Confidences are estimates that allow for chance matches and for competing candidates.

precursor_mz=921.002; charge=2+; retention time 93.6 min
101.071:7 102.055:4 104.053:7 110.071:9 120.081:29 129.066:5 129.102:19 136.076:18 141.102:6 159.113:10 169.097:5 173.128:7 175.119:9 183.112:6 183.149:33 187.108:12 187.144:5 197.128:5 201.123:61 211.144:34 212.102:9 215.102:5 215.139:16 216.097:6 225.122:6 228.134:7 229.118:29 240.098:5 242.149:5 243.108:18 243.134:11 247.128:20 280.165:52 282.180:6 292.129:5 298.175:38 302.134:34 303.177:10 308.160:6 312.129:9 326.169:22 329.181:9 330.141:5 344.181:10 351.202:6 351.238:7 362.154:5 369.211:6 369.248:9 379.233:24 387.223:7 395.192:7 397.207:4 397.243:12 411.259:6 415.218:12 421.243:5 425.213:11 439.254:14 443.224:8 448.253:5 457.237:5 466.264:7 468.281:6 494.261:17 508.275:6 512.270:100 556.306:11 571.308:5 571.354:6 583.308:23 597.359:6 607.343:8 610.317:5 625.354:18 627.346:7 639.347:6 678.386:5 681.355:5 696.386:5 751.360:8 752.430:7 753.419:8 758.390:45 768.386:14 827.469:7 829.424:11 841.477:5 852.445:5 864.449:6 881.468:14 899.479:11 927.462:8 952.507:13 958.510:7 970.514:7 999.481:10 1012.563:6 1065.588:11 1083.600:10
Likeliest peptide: EITINQSLLAPLSVDID, firm
Mods: none | Explained intensity: 47% | Bonds covered: 8 of 16 | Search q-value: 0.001 | Protein match: Keratin, type II cytoskeletal 7 (Krt7, Q9DCV7) | Location: 59-75 | Taxon: Mus musculus | Measured neutral mass: 1839.989 Da | Cleavage: one end was not made by the enzyme
Matched peaks: imm Q = 101.071; a1+ = 102.055; a2+ = 215.139; b2-H2O+ = 225.122; y2-H2O+ = 229.118; b2+ = 243.134; y2+ = 247.128; internal-PLS-H2O = 280.165; internal-LAP = 282.180; internal-PLS = 298.175; internal-SVD = 302.134; internal-NQS-H2O = 312.129; b3-H2O+ = 326.169; internal-TIN = 329.181; internal-NQS = 330.141; b3+ = 344.181; y3+ = 362.154; internal-APLS = 369.211; internal-PLSV = 397.243; internal-LSVD = 415.218; b4-H2O+ = 439.254; internal-INQS = 443.224; internal-TINQ = 457.237; internal-PLSVD = 512.270; b5+ = 571.308; internal-PLSVDI = 625.354; b6-H2O+ = 681.355; y7+ = 758.390; b7-H2O+ = 768.386; y8+ = 829.424; b8-H2O+ = 881.468; b8+ = 899.479; b9+ = 1012.563; b10-H2O+ = 1065.588; b10+ = 1083.600

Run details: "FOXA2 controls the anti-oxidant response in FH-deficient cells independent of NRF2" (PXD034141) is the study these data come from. Source species: Mus musculus. Recorded for this sample: strain: Fh1fl/fl cell line; material: cells; genotype: wild type (Fh1 floxed); time: 48 hours culture; extract: RIME immunoprecipitation, on-bead tryptic digest. Digestion enzyme: trypsin. Spectra from Q Exactive HF, fragmentation method HCD.